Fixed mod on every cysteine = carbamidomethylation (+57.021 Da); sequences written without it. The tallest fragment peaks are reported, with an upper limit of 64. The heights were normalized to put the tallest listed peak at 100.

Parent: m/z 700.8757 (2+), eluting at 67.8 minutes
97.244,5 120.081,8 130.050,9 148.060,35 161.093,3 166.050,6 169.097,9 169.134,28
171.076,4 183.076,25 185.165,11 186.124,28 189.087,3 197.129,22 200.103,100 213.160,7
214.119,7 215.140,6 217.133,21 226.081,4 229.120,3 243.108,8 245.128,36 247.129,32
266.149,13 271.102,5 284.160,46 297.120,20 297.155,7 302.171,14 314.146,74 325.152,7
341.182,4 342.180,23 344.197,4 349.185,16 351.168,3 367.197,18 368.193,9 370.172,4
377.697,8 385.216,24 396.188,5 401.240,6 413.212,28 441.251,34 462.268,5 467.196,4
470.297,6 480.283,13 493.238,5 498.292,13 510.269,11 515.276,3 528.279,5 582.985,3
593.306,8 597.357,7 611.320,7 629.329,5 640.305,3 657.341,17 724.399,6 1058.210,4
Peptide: AQNVPFPVSTLVE
Estimated confidence: 99%
PTMs: none
Formula: C64H101N15O20
Calculated mass: 1399.7347 Da
Precursor mass error: +1.5 ppm
Bond coverage: 7 of 12
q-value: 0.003
Protein: Alpha-2-HS-glycoprotein (Ahsg, P24090)
Residues: 188-200
Termini: one end was not made by the enzyme
Peak labels:
97.244,5 [unassigned] 120.081,8 [imm. F] 130.050,9 [y1-18] 148.060,35 [y1] 161.093,3 [int(ST-28)] 166.050,6 [unassigned] 169.097,9 [unassigned] 169.134,28 [int(VP-28)]
171.076,4 [int(ST-18)] 183.076,25 [b2-17] 185.165,11 [int(LV-28)] 186.124,28 [int(NV-28)] 189.087,3 [int(ST)] 197.129,22 [int(VP)] 200.103,100 [b2] 213.160,7 [int(LV)]
214.119,7 [int(NV)] 215.140,6 [int(TL)] 217.133,21 [int(PF-28)] 226.081,4 [unassigned] 229.120,3 [y2-18] 243.108,8 [int(QN)] 245.128,36 [int(PF)] 247.129,32 [y2]
266.149,13 [int(PVS-18)] 271.102,5 [unassigned] 284.160,46 [int(PVS)] 297.120,20 [b3-17] 297.155,7 [unassigned] 302.171,14 [int(STL)] 314.146,74 [b3] 325.152,7 [unassigned]
341.182,4 [unassigned] 342.180,23 [int(QNV)] 344.197,4 [int(VPF)] 349.185,16 [unassigned] 351.168,3 [unassigned] 367.197,18 [unassigned] 368.193,9 [unassigned] 370.172,4 [unassigned]
377.697,8 [unassigned] 385.216,24 [unassigned] 396.188,5 [b4-17] 401.240,6 [int(VSTL)] 413.212,28 [b4] 441.251,34 [int(VPFP)] 462.268,5 [unassigned] 467.196,4 [unassigned]
470.297,6 [unassigned] 480.283,13 [unassigned] 493.238,5 [b5-17] 498.292,13 [int(PVSTL)] 510.269,11 [b5] 515.276,3 [unassigned] 528.279,5 [int(PFPVS)] 582.985,3 [unassigned]
593.306,8 [unassigned] 597.357,7 [int(PVSTLV)] 611.320,7 [unassigned] 629.329,5 [int(PFPVST)] 640.305,3 [b6-17] 657.341,17 [b6] 724.399,6 [unassigned] 1058.210,4 [unassigned]

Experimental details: The sample was prepared from Rattus rattus. Recorded for this sample: material: limb bone; extract: acid-insoluble guanidine hydrochloride extract. Digested with trypsin. Tandem mass spectra were obtained on Q Exactive HF.